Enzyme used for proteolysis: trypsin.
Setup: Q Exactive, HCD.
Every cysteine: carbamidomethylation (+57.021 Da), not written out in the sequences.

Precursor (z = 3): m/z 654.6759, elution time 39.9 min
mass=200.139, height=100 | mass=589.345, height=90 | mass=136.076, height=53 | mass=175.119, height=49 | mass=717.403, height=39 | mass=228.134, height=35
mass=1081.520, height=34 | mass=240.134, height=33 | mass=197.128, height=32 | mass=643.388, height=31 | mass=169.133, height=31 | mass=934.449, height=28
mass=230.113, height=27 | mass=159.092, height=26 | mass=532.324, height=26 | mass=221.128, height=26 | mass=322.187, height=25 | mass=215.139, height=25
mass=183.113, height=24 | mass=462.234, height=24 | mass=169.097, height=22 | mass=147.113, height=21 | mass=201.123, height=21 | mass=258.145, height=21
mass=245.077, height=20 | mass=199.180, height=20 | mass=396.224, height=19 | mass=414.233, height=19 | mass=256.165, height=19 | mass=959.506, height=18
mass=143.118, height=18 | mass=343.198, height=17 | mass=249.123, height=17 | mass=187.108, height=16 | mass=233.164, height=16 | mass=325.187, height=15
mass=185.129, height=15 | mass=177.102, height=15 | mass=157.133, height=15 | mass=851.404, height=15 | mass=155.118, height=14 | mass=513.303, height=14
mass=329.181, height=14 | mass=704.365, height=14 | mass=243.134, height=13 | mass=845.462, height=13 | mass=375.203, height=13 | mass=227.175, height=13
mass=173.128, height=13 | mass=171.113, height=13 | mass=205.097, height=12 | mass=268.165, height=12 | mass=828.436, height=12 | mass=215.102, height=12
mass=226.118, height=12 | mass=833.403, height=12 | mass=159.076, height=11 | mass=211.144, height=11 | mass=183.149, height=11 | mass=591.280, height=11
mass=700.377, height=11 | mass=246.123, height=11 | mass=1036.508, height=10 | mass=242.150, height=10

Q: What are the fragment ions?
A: 169.097 (b2-H2O), 175.119 (y1), 187.108 (b2), 230.113 (int. SAA), 240.134 (b3-H2O), 256.165 (int. AAL), 258.145 (b3), 268.165 (int. GPL), 322.187 (y2), 329.181 (b4), 343.198 (int. SAAL), 396.224 (int. QGPL), 513.303 (b6), 532.324 (y4), 589.345 (y5), 700.377 (y6-NH3), 717.403 (y6), 828.436 (y7-NH3), 845.462 (y7), 959.506 (y8)

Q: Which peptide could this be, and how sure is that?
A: VSAALAVDEFNQQGPLFR
Reliability: high
Competing matches: -

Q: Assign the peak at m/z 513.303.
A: m/z 513.303, ion b6, the first 6 residues (VSAALA), charge 1+.

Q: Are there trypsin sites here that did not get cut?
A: No missed sites.

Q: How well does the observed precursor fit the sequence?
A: The theoretical value, m/z 654.6742, yields a relative error of +2.6 ppm.

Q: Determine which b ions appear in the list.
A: b2, b3, b4 and b6.